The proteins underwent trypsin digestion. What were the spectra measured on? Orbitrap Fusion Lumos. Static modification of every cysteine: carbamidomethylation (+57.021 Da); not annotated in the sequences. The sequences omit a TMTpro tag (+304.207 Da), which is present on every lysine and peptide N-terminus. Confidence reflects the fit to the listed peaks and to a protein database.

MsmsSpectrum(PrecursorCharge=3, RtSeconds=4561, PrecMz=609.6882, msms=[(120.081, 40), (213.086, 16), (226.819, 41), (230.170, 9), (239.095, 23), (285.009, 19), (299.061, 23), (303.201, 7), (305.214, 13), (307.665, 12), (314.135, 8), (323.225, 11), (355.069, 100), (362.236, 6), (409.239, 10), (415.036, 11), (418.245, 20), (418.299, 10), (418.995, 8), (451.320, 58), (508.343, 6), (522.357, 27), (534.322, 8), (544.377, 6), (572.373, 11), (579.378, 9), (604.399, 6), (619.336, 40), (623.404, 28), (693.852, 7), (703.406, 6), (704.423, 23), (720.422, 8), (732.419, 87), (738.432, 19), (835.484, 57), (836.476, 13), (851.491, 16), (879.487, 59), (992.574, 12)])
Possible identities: {"T(fo)AGGLFIPDTAK": "moderate"}
Neutral mass: 1826.043 Da
Peak identities:
ion	m/z
imm F	120.08
int PD	213.09
y3-H2O++	303.20
cleaved tag	305.21
int PDT	314.14
y5-H2O++	409.24
y5++	418.25
y1	451.32
y2	522.36
a3	534.32
b4	619.34
y3	623.40
a5	704.42
y4-H2O	720.42
b5	732.42
y4	738.43
y5	835.48
a6	851.49
b6	879.49
b7	992.57